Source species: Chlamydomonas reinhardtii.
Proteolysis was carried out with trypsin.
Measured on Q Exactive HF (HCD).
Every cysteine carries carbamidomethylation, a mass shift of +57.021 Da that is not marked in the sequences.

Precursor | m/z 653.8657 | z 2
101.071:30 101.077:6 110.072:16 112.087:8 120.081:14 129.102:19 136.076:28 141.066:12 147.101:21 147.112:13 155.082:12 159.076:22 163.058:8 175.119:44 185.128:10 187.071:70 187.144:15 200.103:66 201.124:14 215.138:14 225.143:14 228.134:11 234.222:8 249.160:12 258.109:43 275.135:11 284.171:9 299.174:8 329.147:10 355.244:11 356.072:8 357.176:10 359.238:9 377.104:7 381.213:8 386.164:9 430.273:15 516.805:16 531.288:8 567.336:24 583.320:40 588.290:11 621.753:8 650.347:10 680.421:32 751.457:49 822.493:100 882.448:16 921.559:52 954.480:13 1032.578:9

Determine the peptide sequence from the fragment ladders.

With m/z 653.8657 and charge 2+, the precursor has a neutral mass of 1305.717 Da.

Stepping through the y ions from the C-terminus, beginning from water plus a proton (19.018):
y1 175.119: +156.101 = R
y3 359.238: +184.119 = a gap consistent with A + L/I
y4 430.273: +71.035 = A
y5 567.336: +137.063 = H
y6 680.421: +113.085 = L/I
y7 751.457: +71.036 = A
y8 822.493: +71.036 = A
y9 921.559: +99.066 = V
Remaining mass between the last y ion and MH+: 385.17 = residues not identified by this step

b-ion series, N-terminus onward, starting at 1.007 (a proton):
b? 187.071: +186.064 = a gap consistent with W, or A + D, or E + G
b? 258.109: +71.038 = A
b? 386.164: +128.055 = Q

Together the steps give {186.064}AQVAALHA{184.119}R, with each open stretch written as its mass. Any L could be I.

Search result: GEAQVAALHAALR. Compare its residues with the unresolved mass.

186.064 = GE (calculated 186.064)
184.119 = AL (calculated 184.121)
The whole peptide comes to 1305.715 Da, against 1305.717 measured.

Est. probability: 99%
Fragment ions:
m/z 101.071: imm(Q)
m/z 110.072: imm(H)
m/z 112.087: imm(R-NH3)
m/z 159.076: a2+
m/z 175.119: y1+
m/z 185.128: int AL
m/z 187.071: b2+
m/z 200.103: int AQ
m/z 228.134: int QV
m/z 258.109: b3+
m/z 299.174: int AQV
m/z 329.147: int EAQ
m/z 359.238: y3+
m/z 386.164: b4+
m/z 430.273: y4+
m/z 516.805: y10-NH3++
m/z 567.336: y5+
m/z 680.421: y6+
m/z 751.457: y7+
m/z 822.493: y8+
m/z 921.559: y9+